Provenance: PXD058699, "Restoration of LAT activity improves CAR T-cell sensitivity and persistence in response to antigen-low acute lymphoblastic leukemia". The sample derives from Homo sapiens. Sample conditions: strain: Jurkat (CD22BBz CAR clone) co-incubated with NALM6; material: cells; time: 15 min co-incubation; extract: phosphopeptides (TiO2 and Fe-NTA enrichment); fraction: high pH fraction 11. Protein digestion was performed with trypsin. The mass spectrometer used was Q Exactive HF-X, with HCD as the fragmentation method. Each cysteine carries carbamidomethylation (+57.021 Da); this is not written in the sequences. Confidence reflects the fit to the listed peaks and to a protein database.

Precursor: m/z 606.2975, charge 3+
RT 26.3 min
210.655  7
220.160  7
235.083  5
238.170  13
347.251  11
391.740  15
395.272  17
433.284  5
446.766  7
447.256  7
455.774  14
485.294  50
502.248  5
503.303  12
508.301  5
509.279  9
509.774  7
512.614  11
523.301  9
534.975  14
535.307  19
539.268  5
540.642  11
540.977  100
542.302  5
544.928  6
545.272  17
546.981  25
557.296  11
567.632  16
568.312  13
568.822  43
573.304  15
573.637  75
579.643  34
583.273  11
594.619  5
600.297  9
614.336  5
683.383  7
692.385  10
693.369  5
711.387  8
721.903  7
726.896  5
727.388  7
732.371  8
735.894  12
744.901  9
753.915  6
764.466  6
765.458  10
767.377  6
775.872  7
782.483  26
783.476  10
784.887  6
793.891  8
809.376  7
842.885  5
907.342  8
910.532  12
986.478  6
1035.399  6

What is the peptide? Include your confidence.
1. LAR[+6.0201]S[+79.9663]S[+79.9663]PEQPR[+6.0201]PSTSK[+4.0251] [secure, 99%]

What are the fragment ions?
238.17: y2+; 523.30: y5+; 782.48: y7+; 391.74: y7++; 910.53: y8+; 455.77: y8++; 568.82: y10++; 347.25: b3+; 907.34: b7+; 1035.40: b8+; 220.16: y2-H2O+; 764.47: y7-H2O+; 765.46: y7-NH3+; 446.77: y8-H2O++; 447.26: y8-NH3++; 583.27: b5-H3PO4+; 809.38: b7-H3PO4+; 784.89: b14-H3PO4++; 573.64: precursor-H3PO4+++; 600.30: precursor-H2O+++; 485.29: internal QPR[+6.0201]P; 614.34: internal PEQPR[+6.0201]; 711.39: internal PEQPR[+6.0201]P

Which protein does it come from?
Protein PML (PML, P29590), residues 501 to 515.

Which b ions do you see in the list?
b3, b7 and b8.